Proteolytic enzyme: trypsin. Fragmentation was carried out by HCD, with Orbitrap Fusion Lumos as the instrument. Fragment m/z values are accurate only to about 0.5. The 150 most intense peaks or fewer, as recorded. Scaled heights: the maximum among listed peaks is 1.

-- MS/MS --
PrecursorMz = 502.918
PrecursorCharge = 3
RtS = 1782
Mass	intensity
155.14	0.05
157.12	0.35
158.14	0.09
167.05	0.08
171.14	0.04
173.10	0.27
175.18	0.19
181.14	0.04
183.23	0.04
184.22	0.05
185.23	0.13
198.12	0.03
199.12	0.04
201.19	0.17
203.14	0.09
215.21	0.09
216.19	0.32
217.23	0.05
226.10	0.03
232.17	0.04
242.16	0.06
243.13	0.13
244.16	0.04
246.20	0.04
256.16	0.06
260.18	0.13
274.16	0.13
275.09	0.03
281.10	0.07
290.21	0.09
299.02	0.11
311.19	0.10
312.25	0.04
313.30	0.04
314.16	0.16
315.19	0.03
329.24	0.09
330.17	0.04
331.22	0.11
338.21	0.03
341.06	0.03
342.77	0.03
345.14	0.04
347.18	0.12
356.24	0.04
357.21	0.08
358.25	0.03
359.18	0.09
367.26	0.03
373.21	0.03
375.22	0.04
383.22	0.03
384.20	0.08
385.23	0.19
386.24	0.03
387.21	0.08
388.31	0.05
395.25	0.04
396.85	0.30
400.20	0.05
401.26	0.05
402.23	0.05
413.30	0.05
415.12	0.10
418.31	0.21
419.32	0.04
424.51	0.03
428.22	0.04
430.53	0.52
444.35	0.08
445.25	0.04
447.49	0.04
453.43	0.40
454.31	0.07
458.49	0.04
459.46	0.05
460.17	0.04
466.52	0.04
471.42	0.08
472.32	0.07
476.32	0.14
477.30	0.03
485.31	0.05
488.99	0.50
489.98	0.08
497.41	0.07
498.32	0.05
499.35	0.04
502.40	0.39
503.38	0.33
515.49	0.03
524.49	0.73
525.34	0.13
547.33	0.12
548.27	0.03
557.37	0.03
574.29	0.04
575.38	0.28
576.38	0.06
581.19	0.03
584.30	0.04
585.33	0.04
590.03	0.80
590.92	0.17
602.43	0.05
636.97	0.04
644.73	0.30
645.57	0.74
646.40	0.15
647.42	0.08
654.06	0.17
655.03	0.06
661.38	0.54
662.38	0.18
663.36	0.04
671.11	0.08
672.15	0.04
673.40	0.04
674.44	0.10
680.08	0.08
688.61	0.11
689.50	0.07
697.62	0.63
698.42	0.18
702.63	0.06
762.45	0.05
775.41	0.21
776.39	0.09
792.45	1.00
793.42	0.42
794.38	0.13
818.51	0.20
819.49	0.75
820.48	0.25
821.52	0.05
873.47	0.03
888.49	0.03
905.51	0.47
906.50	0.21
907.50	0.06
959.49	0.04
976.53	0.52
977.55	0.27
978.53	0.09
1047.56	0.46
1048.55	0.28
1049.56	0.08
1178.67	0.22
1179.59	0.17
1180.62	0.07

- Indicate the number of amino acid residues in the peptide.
  13 residues.

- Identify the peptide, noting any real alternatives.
  LSQMAAIMNEKDR
Confidence: 0.99

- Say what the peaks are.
  y1 = 175.18, y2 = 290.21, y3 = 418.31, y4 = 547.33, y4(2+) = 274.16, y5 = 661.38, y5(2+) = 331.22, y6 = 792.45, y6(2+) = 396.85, y7 = 905.51, y7(2+) = 453.43, y8 = 976.53, y8(2+) = 488.99, y9 = 1047.56, y9(2+) = 524.49, y10 = 1178.67, y10(2+) = 590.03, y11(2+) = 654.06, y12(2+) = 697.62, b2 = 201.19, b3 = 329.24, b4 = 460.17, b6 = 602.43, y1-H2O = 157.12, y6-NH3 = 775.41, b3-H2O = 311.19, a2 = 173.10, y3 13C = 419.32, y4 13C = 548.27, y5 13C = 662.38, y6-NH3 13C = 776.39, y6 13C = 793.42, y7 13C = 906.50, y8 13C = 977.55, y9 13C = 1048.55, y10 13C = 1179.59

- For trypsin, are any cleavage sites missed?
  The number of missed sites is 1: after K11.